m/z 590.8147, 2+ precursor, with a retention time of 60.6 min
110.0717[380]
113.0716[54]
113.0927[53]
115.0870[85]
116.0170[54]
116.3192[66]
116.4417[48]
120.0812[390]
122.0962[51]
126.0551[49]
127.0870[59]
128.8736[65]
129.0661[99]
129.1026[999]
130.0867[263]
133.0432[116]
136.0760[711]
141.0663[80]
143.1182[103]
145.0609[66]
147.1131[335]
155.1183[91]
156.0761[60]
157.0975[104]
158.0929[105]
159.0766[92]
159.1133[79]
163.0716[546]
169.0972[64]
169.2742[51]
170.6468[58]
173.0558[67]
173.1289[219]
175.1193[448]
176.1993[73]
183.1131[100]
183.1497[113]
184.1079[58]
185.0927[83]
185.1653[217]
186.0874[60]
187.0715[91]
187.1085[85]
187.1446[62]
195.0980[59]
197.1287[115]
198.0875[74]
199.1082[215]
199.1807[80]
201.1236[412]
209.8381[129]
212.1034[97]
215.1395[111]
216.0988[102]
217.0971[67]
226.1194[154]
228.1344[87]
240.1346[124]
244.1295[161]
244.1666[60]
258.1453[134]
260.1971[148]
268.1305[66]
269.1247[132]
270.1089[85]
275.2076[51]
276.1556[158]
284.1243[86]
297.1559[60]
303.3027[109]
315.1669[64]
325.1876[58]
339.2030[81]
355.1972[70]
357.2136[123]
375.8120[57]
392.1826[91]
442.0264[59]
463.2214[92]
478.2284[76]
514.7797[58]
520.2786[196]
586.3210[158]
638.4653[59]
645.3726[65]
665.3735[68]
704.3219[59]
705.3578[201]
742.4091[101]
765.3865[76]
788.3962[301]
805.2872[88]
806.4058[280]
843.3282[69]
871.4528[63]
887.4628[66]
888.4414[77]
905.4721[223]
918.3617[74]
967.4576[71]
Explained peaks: y2 +SG at 163.07 | y3 +L at 276.16 | b2 +KD at 244.13 | b3 +L at 357.21 | b4 +Y at 520.28 | b6 +AN at 705.36 | b7 +T at 806.41 | b8 +V at 905.47 | y2-H2O at 145.06 | y3-H2O at 258.15 | b2-H2O at 226.12 | b3-H2O at 339.20 | b7-H2O at 788.40 | b8-H2O at 887.46 | b8-NH3 at 888.44 | internal NTV-H2O at 297.16 | internal NTV at 315.17 | internal DLY at 392.18 | internal DLYA at 463.22 | imm. Y at 136.08
ID: KDLYANTVLSG 0.99
Monoisotopic mass: 1179.6136 Da; Precursor error: +1.1 ppm; Matched intensity: 29%; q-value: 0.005; Measured neutral mass: 1179.615 Da

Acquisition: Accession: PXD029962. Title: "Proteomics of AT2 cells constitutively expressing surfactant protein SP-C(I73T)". The sample was sourced from Mus musculus. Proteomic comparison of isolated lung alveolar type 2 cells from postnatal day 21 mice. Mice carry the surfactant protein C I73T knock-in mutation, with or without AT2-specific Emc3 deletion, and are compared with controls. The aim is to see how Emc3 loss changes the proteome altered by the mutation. AT2 cells isolated, proteins extracted by MPLEx, reduced, alkylated, trypsin digested, C18 desalted; nanoLC (70 cm C18) on Q Exactive HF-X, data-dependent HCD, label-free. The sample: strain: C57BL/6J; material: isolated lung alveolar type 2 cells; genotype: Sftpc I73T knock-in with Emc3 deletion in AT2 cells (I73T/CreERT;Emc3 flox/flox). Digestion of the proteins employed trypsin. For these spectra the fragmentation method was HCD.